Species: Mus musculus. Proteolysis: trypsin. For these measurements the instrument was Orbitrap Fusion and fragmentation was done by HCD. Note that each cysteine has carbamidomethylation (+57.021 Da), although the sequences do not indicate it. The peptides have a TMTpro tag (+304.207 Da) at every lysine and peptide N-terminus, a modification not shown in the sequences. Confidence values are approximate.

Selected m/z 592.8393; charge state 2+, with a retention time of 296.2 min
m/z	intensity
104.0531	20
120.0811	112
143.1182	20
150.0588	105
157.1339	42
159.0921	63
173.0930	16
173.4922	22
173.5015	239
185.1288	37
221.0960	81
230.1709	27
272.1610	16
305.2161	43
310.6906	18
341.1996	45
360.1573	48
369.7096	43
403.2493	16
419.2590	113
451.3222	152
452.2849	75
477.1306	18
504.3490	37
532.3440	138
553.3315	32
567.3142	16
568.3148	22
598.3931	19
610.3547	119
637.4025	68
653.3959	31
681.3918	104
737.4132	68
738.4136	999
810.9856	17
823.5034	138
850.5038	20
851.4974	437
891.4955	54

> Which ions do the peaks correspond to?
y1 (150.0588) | y2 (221.0960) | b1 (452.2849) | b2 (553.3315) | b3 (610.3547) | b4 (681.3918) | b5 (738.4136) | b6 (851.4974) | a4 (653.3959) | a6 (823.5034) | internal-LA-28 (157.1339) | internal-LA (185.1288) | imm(M) (104.0531) | imm(F) (120.0811) | whole tag (305.2161)

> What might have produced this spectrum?
FTGAGILAM (confident)